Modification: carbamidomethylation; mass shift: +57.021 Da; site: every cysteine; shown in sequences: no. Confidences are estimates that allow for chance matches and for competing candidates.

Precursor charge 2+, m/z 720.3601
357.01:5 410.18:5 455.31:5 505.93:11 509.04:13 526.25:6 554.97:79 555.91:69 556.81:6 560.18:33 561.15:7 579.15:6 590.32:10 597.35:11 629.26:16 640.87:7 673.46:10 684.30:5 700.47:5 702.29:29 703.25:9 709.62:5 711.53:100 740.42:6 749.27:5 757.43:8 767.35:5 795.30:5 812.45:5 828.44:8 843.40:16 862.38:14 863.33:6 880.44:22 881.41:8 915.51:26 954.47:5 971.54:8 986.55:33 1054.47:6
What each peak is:
y5 560.18
y6 +L 673.46
y8 +GL 843.40
y9 +Q 971.54
y10^2 +H 554.97
y11^2 +A 590.32
b5 597.35
b7 +GL 767.35
b8 +L 880.44
y9-NH3 954.47
b5-H2O 579.15
b7-H2O 749.27
b8-H2O 862.38
precursor-H2O^2 711.53
y5 13C 561.15
b8 13C 881.41
Peptide call: EMAHQGLLPGVCK, 99%
Modifications: only the fixed ones; Chemical formula: C61H102N18O18S2; Calculated mass: 1438.7061 Da; Bond coverage: 6 of 12; Protein's organism: Chlamydomonas reinhardtii; Precursor neutral mass: 1438.706 Da; Order not fixed by the main ion series: E1-M2, G6-L7, P9-K13

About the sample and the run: This sample is of Chlamydomonas reinhardtii origin. Sample conditions: run type: fraction series; strain: UTEX 2337 (cell wall-less); material: whole cells; extract: nuclear extract (CelLytic PN kit); method: size exclusion fractionation (BioSep-SEC-s4000), Orbitrap Fusion; fraction: 14. The proteins underwent trypsin digestion. MS2 resolution: low (0.5 m/z tolerance).